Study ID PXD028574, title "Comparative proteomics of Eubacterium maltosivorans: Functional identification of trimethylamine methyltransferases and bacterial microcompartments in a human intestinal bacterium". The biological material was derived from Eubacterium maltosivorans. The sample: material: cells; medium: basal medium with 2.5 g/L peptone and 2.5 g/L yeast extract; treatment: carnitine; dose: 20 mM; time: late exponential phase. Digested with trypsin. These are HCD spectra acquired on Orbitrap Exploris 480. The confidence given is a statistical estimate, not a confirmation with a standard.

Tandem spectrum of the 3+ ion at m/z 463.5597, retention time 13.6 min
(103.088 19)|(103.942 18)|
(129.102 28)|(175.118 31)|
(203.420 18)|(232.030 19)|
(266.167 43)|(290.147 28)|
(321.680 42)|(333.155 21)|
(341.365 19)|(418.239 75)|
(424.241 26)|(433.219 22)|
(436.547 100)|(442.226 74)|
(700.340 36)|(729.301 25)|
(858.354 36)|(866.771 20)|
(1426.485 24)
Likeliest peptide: M(+15.99)YRFDEIKDR [0.99]
Modified residues: oxidation on M1
Elemental formula: C60H93N17O19S
Protein: Phosphate butyryltransferase (CPZ25_017115, A0A4P9CBH7)
Location: 1-10
Species: Eubacterium maltosivorans
Residues whose order the peaks leave open: M1-D5
Ion assignments:
m/z 175.12: y1
m/z 266.17: y4^2
m/z 290.15: y2
m/z 321.68: y5-H2O^2
m/z 418.24: y3
m/z 442.23: precursor-CH4SO^3
m/z 729.30: b5
m/z 858.35: b6